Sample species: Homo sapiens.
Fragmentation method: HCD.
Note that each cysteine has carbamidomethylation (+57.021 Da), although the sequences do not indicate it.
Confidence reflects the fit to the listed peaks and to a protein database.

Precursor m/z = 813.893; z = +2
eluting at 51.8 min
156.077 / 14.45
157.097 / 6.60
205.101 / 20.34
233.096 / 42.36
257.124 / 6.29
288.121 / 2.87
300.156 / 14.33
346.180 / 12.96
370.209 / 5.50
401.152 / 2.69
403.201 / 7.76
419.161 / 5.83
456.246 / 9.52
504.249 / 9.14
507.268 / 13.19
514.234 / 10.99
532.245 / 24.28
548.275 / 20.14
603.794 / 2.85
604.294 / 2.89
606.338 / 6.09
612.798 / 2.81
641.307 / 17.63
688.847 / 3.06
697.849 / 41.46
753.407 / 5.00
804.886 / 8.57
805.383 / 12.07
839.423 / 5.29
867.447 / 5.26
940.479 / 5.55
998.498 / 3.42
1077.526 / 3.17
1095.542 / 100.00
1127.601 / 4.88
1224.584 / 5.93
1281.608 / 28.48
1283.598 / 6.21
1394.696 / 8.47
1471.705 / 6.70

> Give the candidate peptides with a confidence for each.
* TMIGEPMNFVHLTH | near certain, 99%

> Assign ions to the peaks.
y1 at 156.077, y2 at 257.124, y3 at 370.209, y4 at 507.268, y5 at 606.338, y6 at 753.407, y7 at 867.447, y8 at 998.498, y9 at 1095.542, y9^2 at 548.275, y10 at 1224.584, y10^2 at 612.798, y11 at 1281.608, y11^2 at 641.307, y12 at 1394.696, y12^2 at 697.849, b2 at 233.096, b3 at 346.180, b4 at 403.201, b5 at 532.245, b13 at 1471.705, y9-H2O at 1077.526, y10-H2O^2 at 603.794, y12-H2O^2 at 688.847, b5-H2O at 514.234, a2 at 205.101, a5 at 504.249, prec-H2O^2 at 804.886, prec-NH3^2 at 805.383, int. IGE at 300.156, y10-H2O^2+i at 604.294